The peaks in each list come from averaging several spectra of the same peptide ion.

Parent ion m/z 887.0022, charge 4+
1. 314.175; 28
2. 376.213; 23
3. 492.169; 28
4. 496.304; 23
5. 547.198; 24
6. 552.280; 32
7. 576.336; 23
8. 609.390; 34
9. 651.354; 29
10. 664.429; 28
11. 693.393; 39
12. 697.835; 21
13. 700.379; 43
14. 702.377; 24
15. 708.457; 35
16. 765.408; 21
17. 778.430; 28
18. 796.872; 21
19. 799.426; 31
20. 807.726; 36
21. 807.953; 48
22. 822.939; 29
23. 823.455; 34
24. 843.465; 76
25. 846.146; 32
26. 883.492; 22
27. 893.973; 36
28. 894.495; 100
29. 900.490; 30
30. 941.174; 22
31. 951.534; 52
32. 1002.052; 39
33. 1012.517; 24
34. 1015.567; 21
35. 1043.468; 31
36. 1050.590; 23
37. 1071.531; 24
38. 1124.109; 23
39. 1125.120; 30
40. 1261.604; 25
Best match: TPVVVLVWWAFTFVITAVLYINIPHIHGPGGK [fairly confident, 90%]
Modifications: none
Molecular formula: C176H262N40O38
Cleavages seen: 9 of 31
Stretches of unproven order: T1-V5, W8-F11, T12-I15, V18-I21, N22-I26, H27-K32
What each peak is: 552.280 [y6+]; 376.213 [y11+++]; 807.953 [y15++]; 843.465 [y16++]; 893.973 [y17++]; 1124.109 [y21++]; 496.304 [b5+]; 609.390 [b6+]; 708.457 [b7+]; 799.426 [y15-NH3++]

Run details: Origin (species): Zea mays. Peptides were fragmented with CID.